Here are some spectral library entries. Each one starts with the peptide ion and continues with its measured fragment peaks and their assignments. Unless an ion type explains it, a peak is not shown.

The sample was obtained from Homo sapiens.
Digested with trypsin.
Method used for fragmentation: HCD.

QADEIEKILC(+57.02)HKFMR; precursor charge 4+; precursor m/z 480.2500
1. picco 101.072 int. 13 a1
2. picco 102.055 int. 22 imm(E)
3. picco 110.072 int. 49 imm(H)
4. picco 112.087 int. 6 imm(R-NH3)
5. picco 120.081 int. 100 imm(F)
6. picco 133.043 int. 9 imm(C(cam))
7. picco 158.092 int. 6 y1-NH3
8. picco 175.119 int. 34 y1
9. picco 183.077 int. 8 b2-NH3
10. picco 240.134 int. 17 y5 3+
11. picco 298.101 int. 7 b3-NH3
12. picco 359.695 int. 8 y5 2+
13. picco 426.160 int. 17 b4-H2O
14. picco 439.710 int. 8 y6 2+
15. picco 453.227 int. 27 y3
16. picco 496.253 int. 15 y7 2+
17. picco 552.792 int. 13 y8 2+
18. picco 581.323 int. 21 y4
19. picco 616.841 int. 11 y9 2+
20. picco 681.362 int. 7 y10 2+
21. picco 718.379 int. 17 y5
22. picco 878.414 int. 13 y6
23. picco 991.494 int. 11 y7
Confidence: strong, 90%